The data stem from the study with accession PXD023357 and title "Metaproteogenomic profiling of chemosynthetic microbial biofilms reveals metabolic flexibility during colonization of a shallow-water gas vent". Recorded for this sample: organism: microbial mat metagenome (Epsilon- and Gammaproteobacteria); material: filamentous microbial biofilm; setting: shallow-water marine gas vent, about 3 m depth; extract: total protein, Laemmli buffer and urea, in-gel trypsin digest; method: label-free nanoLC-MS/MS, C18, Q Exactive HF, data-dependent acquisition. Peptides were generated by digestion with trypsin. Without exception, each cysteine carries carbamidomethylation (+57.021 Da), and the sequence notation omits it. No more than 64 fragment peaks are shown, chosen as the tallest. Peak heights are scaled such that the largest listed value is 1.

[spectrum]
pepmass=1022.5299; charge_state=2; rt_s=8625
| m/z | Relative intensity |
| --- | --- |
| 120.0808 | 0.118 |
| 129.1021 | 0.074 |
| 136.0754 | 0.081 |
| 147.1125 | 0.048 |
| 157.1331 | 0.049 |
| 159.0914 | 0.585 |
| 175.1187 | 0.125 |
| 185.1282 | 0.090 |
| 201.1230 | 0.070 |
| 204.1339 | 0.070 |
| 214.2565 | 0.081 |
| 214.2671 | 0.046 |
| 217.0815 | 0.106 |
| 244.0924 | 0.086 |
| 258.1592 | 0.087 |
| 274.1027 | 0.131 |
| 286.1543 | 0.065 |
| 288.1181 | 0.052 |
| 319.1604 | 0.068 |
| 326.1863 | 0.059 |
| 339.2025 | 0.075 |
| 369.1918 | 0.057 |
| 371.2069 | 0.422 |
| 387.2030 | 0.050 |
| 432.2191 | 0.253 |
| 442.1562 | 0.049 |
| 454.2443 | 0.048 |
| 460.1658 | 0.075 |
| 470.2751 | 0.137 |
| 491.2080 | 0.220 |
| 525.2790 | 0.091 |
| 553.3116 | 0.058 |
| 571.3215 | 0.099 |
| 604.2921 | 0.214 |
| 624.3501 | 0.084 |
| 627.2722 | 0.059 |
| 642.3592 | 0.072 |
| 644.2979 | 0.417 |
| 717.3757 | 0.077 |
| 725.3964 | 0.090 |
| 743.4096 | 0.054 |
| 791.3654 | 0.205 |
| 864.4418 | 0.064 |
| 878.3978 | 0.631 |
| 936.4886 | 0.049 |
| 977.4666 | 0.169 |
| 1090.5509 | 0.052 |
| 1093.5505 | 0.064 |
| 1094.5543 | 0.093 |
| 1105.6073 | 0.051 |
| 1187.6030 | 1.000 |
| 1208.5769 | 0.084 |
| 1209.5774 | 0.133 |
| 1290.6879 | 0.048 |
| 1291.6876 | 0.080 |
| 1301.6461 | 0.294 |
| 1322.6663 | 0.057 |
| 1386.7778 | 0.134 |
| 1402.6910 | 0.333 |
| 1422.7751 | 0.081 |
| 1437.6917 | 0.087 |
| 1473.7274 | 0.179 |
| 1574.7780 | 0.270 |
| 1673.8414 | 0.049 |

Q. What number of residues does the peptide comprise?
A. The peptide has 18 residues.

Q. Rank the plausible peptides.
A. ALWVTATNPLVSFPDQER (confidence 99%)

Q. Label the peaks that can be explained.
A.
- 175.1187: y1 +R
- 432.2191: y3 +QE
- 644.2979: y5 +PD
- 791.3654: y6 +F
- 878.3978: y7 +S
- 977.4666: y8 +V
- 1090.5509: y9 +L
- 1187.6030: y10 +P
- 1301.6461: y11 +N
- 1402.6910: y12 +T
- 1473.7274: y13 +A
- 1574.7780: y14 +T
- 1673.8414: y15 +V
- 185.1282: b2 +AL
- 371.2069: b3 +W
- 470.2751: b4 +V
- 571.3215: b5 +T
- 642.3592: b6 +A
- 743.4096: b7 +T
- 627.2722: y5-NH3
- 553.3116: b5-H2O
- 624.3501: b6-H2O
- 725.3964: b7-H2O
- 936.4886: b9-H2O
- 157.1331: a2
- 201.1230: int(VT)
- 244.0924: int(DQ)
- 258.1592: int(WV-CO)
- 286.1543: int(WV)
- 369.1918: int(WVT-H2O)
- 387.2030: int(WVT)
- 120.0808: imm. F
- 159.0914: imm. W

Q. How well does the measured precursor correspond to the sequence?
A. Theoretical m/z = 1022.5285, thus error = +1.3 ppm.

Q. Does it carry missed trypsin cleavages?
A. There are none.

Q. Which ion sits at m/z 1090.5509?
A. m/z 1090.5509 is due to y9, that is, the last 9 residues (LVSFPDQER), charge 1+.

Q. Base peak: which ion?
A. The peak at m/z 1187.6030 is the ion y10, which here means the last 10 residues (PLVSFPDQER), charge 1+.